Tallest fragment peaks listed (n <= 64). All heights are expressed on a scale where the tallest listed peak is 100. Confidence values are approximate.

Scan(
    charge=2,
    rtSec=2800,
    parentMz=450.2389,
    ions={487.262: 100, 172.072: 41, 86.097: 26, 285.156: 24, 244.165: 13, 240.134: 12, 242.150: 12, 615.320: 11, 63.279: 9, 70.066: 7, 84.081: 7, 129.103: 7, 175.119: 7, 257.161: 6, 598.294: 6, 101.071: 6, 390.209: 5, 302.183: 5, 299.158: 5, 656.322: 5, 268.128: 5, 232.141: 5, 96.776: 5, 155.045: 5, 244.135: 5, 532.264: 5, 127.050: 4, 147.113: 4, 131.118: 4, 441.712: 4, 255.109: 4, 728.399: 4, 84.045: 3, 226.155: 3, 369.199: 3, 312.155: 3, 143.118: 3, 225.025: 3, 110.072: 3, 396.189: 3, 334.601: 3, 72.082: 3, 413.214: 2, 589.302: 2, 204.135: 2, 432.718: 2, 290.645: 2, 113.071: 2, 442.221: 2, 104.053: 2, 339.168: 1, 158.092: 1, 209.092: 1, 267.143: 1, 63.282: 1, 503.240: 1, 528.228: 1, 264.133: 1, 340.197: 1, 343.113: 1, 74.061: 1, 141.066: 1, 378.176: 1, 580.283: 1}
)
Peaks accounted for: 175.12 (y1), 232.14 (y2), 390.21 (y4), 487.26 (y5), 244.14 (y5++), 615.32 (y6), 728.40 (y7), 172.07 (b2), 285.16 (b3), 413.21 (b4), 158.09 (y1-NH3), 598.29 (y6-NH3), 299.16 (y6-H2O++), 155.05 (b2-NH3), 267.14 (b3-H2O), 268.13 (b3-NH3), 396.19 (b4-NH3), 257.16 (a3), 242.15 (internal LQ), 70.07 (P immonium), 74.06 (T immonium), 84.05 (Q-NH3 immonium), 86.10 (L/I immonium), 101.07 (Q immonium)
Sequence: GNLQPGTGR, probability 99%
Chemical formula: C36H62N14O13
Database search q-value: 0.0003
Precursor neutral mass: 898.463 Da
Stretches of unproven order: G1-N2, G6-T7

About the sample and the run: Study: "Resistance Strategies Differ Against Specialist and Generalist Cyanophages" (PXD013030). Sample conditions: organism: Synechococcus; treatment: cyanophage infection. Proteins were cut into peptides with trypsin. The peptide ions were fragmented by HCD; the mass spectrometer was Q Exactive.